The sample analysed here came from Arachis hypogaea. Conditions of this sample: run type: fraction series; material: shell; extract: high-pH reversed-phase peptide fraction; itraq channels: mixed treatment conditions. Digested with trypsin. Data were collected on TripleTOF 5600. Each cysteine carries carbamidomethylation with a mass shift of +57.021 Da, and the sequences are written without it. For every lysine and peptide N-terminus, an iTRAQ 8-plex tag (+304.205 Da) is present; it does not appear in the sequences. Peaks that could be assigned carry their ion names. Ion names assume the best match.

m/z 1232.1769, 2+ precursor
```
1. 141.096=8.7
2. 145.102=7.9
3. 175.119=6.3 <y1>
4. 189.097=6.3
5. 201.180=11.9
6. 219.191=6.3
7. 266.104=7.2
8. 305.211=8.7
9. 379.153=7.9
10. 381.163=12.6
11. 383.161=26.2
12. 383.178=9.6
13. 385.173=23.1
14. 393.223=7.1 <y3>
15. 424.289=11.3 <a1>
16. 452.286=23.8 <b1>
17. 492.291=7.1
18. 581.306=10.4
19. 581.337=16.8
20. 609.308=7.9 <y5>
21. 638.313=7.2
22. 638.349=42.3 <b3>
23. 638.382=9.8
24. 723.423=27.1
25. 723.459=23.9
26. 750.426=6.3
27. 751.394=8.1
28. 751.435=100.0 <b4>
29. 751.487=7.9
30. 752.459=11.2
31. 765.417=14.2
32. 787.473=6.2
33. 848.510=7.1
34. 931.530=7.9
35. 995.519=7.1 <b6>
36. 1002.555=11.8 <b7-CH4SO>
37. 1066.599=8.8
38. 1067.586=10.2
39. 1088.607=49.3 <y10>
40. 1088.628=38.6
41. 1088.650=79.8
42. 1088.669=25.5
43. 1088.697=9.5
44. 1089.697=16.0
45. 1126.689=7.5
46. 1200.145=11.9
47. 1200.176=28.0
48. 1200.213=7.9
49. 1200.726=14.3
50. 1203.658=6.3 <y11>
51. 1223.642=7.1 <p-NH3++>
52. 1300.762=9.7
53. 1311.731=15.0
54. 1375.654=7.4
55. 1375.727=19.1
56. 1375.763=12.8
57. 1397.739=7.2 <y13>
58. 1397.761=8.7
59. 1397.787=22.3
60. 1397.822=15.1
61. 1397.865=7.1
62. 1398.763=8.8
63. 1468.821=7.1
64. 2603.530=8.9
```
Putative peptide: FEGIPM[Oxidation]APPDPILGVSEAFR
Certainty: 99%
Chemical formula: C106[13C]7H175N26[15N]O32S
Mass error: +23.1 ppm
Explained intensity: 29%
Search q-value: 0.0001
Measured neutral mass: 2462.339 Da
Order not fixed by the main ion series: E2-G3, P5-M6, P11-V15, S16-E17, A18-F19